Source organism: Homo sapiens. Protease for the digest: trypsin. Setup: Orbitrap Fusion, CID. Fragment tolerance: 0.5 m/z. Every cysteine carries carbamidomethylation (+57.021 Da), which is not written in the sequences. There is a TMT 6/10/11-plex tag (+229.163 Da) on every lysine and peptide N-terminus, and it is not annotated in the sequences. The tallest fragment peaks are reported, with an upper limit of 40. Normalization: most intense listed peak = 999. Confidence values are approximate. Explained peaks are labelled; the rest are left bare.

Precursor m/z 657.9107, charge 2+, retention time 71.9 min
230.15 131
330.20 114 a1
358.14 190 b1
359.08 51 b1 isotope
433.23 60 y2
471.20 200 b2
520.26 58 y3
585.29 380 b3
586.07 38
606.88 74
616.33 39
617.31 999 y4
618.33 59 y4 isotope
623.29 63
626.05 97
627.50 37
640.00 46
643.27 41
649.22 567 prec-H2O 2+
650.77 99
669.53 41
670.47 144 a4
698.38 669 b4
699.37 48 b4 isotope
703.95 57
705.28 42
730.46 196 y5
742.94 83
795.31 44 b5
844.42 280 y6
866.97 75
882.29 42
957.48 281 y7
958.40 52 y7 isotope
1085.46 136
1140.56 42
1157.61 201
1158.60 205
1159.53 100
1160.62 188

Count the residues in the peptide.
Residues: 8.

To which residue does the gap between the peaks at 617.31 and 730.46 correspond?
The gap amounts to 113.15; the matching residue is leucine or isoleucine (L/I) at residue mass 113.08.

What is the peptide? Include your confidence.
QLNLPSGK
How sure: 0.99
Lower-ranked matches: none found